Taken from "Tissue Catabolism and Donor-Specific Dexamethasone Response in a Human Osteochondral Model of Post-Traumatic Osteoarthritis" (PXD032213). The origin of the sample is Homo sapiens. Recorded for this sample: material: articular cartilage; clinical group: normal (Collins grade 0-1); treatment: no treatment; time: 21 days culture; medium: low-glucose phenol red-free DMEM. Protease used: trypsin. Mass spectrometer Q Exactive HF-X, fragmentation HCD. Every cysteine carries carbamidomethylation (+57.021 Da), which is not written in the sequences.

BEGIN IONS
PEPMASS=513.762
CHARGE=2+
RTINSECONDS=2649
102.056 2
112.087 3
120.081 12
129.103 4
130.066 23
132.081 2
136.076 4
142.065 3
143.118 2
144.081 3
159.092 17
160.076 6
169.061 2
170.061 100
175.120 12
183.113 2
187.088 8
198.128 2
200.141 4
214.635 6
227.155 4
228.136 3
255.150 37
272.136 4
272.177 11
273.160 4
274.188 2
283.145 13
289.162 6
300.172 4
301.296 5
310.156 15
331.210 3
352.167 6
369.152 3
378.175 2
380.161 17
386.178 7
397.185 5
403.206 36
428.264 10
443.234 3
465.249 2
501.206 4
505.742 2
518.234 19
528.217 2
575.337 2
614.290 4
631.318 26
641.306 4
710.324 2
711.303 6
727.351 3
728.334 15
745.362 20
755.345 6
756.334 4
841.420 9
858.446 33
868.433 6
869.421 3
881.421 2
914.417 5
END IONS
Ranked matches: no peptide assigned